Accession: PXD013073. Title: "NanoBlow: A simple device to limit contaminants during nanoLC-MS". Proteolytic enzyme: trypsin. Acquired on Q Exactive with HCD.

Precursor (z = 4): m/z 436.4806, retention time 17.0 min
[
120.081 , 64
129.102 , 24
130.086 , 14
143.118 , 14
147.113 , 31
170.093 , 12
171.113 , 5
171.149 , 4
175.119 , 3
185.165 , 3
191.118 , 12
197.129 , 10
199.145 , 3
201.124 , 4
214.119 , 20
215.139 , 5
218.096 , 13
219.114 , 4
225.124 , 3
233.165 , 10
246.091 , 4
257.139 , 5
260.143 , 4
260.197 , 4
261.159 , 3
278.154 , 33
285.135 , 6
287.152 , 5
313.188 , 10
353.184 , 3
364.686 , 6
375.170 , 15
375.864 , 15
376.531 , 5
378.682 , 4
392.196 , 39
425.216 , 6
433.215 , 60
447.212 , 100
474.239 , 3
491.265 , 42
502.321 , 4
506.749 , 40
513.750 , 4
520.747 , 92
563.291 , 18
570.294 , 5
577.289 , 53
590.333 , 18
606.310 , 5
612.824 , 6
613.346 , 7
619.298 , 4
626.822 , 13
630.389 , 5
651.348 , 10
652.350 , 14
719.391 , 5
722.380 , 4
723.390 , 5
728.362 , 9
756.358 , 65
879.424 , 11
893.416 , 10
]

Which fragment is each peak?
147.113: y1 +K
278.154: y2 +M
392.196: y3 +N
491.265: y4 +V
590.333: y5 +V
433.215: b3 +FRE
619.298: b4 +W
756.358: b5 +H
378.682: b5 2+
893.416: b6 +H
447.212: b6 2+
520.747: b7 2+ +F
577.289: b8 2+ +L
626.822: b9 2+ +V
129.102: y1-H2O
130.086: y1-NH3
260.143: y2-H2O
375.170: y3-NH3
474.239: y4-NH3
287.152: b2-NH3
728.362: a5
171.149: int. VV-CO
199.145: int. VV
214.119: int. VN
218.096: int. NM-CO
233.165: int. FL-CO
246.091: int. NM
257.139: int. HF-CO
261.159: int. FL
285.135: int. HF
313.188: int. VVN
120.081: immonium F

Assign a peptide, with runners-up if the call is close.
FREWHHFLVVNMK
Est. probability: 99%
Next best: none in contention

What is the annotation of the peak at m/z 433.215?
The peak at m/z 433.215 is b3: the first 3 residues (FRE), charge 1+.